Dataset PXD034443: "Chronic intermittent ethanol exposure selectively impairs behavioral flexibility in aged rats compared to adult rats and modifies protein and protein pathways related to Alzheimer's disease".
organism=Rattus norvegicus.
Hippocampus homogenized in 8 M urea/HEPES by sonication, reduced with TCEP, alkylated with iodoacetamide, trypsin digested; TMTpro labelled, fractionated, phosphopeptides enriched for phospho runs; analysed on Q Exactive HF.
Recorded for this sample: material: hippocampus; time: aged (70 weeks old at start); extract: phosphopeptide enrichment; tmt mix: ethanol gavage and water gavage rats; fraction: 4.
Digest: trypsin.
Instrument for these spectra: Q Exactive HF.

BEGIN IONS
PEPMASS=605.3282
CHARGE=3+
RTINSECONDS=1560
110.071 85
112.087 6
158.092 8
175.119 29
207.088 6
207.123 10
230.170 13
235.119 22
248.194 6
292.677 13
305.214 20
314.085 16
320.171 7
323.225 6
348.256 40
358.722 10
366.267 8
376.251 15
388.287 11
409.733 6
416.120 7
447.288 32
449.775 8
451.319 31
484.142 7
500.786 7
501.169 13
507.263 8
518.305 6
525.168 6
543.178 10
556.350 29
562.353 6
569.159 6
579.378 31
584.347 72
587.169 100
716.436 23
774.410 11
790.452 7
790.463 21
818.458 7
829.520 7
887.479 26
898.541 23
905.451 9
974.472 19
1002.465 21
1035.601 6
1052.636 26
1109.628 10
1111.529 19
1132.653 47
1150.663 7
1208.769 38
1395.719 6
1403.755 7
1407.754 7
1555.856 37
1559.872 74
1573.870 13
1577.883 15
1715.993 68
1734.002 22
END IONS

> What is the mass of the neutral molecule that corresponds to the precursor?
1812.963 Da, the result of (m/z minus 1.00728) times 3.

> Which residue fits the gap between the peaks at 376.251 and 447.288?
It works out to 71.037, which fits alanine (A) (residue mass 71.037).

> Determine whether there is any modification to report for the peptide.
Yes. Modification(s): a TMTpro tag on the N-terminus, phosphorylation on S6 and a TMTpro tag on K10.

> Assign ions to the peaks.
- 451.319: y1
- 579.378: y2
- 716.436: y3
- 358.722: y3++
- 829.520: y4
- 376.251: b1
- 447.288: b2
- 584.347: b3
- 292.677: b3++
- 818.458: b5
- 409.733: b5++
- 562.353: y2-NH3
- 898.541: y5-H3PO4
- 449.775: y5-H3PO4++
- 1035.601: y6-H3PO4
- 518.305: y6-H3PO4++
- 1132.653: y7-H3PO4
- 887.479: b6-H3PO4
- 500.786: b7-H3PO4++
- 348.256: a1
- 556.350: a3
- 790.463: a5
- 207.123: internal HP-CO
- 235.119: internal HP
- 110.071: imm(H)
- 305.214: tag ion

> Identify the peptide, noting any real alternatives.
(+304.21)-AAHPHS(+79.97)LHQK(+304.21)
Confidence: 99%

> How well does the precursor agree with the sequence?
Expected m/z 605.3288; deviation -1.0 ppm.